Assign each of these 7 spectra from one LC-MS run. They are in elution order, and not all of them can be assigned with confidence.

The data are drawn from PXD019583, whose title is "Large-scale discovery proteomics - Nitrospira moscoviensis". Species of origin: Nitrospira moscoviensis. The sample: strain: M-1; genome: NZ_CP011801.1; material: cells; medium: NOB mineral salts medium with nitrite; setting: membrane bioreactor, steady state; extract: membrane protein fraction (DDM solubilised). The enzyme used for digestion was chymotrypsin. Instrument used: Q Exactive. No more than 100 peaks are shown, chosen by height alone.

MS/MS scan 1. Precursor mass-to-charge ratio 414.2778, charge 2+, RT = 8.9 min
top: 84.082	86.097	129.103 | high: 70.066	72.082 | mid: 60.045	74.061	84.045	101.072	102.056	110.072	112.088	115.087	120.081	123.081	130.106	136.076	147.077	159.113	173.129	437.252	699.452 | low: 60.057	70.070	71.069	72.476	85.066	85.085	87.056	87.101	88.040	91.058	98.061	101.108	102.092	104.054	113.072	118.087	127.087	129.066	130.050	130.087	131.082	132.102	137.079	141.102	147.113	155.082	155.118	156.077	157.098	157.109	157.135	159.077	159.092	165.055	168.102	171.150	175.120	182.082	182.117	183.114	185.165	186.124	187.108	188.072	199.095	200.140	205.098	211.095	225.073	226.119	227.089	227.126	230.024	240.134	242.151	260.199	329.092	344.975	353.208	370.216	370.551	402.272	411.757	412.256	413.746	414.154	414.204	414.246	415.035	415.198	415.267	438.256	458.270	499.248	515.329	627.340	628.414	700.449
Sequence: none found

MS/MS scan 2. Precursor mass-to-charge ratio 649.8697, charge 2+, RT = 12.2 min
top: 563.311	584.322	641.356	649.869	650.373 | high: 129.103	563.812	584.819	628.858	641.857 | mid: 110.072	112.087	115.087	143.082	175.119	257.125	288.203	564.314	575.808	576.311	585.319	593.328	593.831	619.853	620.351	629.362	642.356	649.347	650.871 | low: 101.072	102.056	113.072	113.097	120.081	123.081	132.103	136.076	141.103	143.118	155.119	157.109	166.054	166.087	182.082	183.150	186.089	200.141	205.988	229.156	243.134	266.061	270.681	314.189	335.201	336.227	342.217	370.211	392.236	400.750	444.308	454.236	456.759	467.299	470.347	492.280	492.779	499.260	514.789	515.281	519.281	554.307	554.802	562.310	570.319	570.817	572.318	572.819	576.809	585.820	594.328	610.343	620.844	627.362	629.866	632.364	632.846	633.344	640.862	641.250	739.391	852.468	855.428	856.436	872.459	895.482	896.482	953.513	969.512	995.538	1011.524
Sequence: AANLEEARRRL
ID confidence: leaning, 80%
Ion assignments: 132.10 y1, 288.20 y2, 444.31 y3, 336.23 y5(2+), 400.75 y6(2+), 143.08 b2, 257.13 b3, 370.21 b4, 499.26 b5, 855.43 b8, 1011.52 b9, 584.32 b10(2+), 392.24 y6-17(2+), 456.76 y7-17(2+), 570.32 y9-17(2+), 575.81 b10-17(2+), 115.09 a2, 342.22 a4, 640.86 precursor-18(2+), 641.36 precursor-17(2+), 649.87 precursor(2+), 102.06 imm(E), 112.09 imm(R-17), 570.82 y9-17(2+) 13C, 576.31 b10-17(2+) 13C, 576.81 b10-17(2+) 13C2, 584.82 b10(2+) 13C, 585.32 b10(2+) 13C2, 585.82 b10(2+) 13C3, 641.86 precursor-17(2+) 13C, 642.36 precursor-17(2+) 13C2, 650.37 precursor(2+) 13C, 650.87 precursor(2+) 13C2, 856.44 b8 13C

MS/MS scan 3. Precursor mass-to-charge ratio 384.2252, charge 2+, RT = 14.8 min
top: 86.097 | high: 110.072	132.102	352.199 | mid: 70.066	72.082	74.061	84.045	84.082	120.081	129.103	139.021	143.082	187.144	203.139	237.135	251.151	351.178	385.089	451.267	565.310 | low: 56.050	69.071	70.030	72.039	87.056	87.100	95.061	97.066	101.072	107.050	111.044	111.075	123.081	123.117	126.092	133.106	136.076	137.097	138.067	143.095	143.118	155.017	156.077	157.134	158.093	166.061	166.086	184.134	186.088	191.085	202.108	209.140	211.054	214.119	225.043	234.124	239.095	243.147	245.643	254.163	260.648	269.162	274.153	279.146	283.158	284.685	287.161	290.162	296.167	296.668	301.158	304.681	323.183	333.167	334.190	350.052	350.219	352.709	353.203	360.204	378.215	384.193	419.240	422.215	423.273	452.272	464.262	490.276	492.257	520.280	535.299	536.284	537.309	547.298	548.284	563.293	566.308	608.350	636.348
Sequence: TLHVNAL
ID confidence: tentative, 45%
Ion assignments: 132.10 y1, 203.14 y2, 352.20 b3, 451.27 b4, 565.31 b5, 283.16 b5(2+), 636.35 b6, 536.28 y5-17, 334.19 b3-18, 547.30 b5-18, 548.28 b5-17, 274.15 b5-18(2+), 74.06 a1, 187.14 a2, 423.27 a4, 608.35 a6, 158.09 internal-NA-28, 186.09 internal-NA, 209.14 internal-HV-28, 214.12 internal-VN, 237.14 internal-HV, 251.15 internal-LH, 350.22 internal-LHV, 351.18 internal-HVN, 422.22 internal-HVNA, 464.26 internal-LHVN, 72.08 imm(V), 86.10 imm(L/I), 87.06 imm(N), 110.07 imm(H), 87.10 imm(L/I) 13C, 111.08 imm(H) 13C, 133.11 y1 13C, 353.20 b3 13C, 452.27 b4 13C, 566.31 b5 13C

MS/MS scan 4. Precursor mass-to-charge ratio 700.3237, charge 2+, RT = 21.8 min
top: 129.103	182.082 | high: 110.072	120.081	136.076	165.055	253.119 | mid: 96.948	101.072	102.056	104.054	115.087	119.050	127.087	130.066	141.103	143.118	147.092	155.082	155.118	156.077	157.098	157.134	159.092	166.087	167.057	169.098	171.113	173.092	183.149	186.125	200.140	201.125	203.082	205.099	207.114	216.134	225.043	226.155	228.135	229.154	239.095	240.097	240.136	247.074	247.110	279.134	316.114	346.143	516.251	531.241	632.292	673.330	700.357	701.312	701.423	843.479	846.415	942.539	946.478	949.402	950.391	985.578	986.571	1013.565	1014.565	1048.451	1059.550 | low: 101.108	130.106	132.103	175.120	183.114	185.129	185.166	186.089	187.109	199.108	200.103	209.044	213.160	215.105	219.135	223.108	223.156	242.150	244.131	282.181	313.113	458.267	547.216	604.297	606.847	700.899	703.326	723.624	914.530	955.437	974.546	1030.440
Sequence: SKEGETAMDVVAY
ID confidence: fairly confident, 95%
Chemical formula: C59H94N14O23S
Monoisotopic mass: 1398.6337 Da
Mass error: -0.6 ppm
Backbone bonds with an ion: 8 of 12
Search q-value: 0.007
Organism: Nitrospira moscoviensis
Ion assignments: 182.08 y1, 253.12 y2, 216.13 b2, 531.24 b5, 632.29 b6, 703.33 b7, 949.40 b9, 1048.45 b10, 199.11 b2-17, 1030.44 b10-18, 604.30 a6, 316.11 internal-EGE, 346.14 internal-MDV, 101.11 imm(K), 102.06 imm(E), 104.05 imm(M), 136.08 imm(Y)

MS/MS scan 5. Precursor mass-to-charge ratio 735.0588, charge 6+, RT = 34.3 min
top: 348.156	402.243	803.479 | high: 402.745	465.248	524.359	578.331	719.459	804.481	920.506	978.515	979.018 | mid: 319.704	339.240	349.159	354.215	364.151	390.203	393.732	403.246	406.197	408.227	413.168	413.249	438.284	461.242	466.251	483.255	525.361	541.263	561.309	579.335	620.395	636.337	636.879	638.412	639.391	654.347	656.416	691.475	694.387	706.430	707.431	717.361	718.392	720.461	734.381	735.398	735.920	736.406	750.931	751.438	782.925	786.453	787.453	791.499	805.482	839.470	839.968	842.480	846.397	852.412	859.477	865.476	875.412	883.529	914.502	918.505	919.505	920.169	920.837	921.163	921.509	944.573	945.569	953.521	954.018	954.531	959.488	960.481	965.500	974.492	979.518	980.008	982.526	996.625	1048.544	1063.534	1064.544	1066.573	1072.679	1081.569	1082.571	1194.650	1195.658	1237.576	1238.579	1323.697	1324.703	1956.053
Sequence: unidentified

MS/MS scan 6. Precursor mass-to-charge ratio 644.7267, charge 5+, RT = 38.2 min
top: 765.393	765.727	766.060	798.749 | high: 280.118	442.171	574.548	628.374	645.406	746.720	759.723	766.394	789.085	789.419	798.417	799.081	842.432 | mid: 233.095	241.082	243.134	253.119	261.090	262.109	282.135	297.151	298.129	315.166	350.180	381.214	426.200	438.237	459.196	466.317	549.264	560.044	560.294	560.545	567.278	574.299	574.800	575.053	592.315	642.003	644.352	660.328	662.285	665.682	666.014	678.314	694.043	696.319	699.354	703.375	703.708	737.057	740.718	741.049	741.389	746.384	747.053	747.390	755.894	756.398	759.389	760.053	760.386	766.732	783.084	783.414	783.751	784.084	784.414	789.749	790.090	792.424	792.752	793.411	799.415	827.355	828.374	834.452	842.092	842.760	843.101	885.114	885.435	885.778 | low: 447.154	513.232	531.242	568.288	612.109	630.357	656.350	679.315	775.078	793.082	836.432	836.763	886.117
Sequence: ARRAEDNLRELADRAGEALEGVMEEGKSF
ID confidence: confident, 98%
Chemical formula: C133H219N43O48S
Monoisotopic mass: 3218.5738 Da
Mass error: +7.2 ppm
Backbone bonds with an ion: 13 of 28
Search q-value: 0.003
Organism: Nitrospira moscoviensis
Ion assignments: 253.12 y2, 381.21 y3, 438.24 y4, 567.28 y5, 696.32 y6, 827.36 y7, 699.35 b6, 350.18 b6(2+), 755.89 b13(2+), 642.00 b17(3+), 665.68 b18(3+), 703.38 b19(3+), 746.38 b20(3+), 765.39 b21(3+), 798.42 b22(3+), 842.09 b23(3+), 885.11 b24(3+), 549.26 y5-18, 678.31 y6-18, 315.17 internal-EGK, 447.15 internal-MEEG, 666.01 b18(3+) 13C, 679.32 y6-18 13C, 703.71 b19(3+) 13C, 746.72 b20(3+) 13C, 747.05 b20(3+) 13C2, 747.39 b20(3+) 13C3, 756.40 b13(2+) 13C, 765.73 b21(3+) 13C, 766.06 b21(3+) 13C2, 766.39 b21(3+) 13C3, 798.75 b22(3+) 13C, 799.08 b22(3+) 13C2, 799.42 b22(3+) 13C3, 842.43 b23(3+) 13C, 842.76 b23(3+) 13C2, 843.10 b23(3+) 13C3

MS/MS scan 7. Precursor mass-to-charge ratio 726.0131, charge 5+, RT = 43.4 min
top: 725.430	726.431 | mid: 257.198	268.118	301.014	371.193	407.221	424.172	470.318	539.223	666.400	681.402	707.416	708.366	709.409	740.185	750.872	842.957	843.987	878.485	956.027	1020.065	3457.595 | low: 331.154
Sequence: no reliable match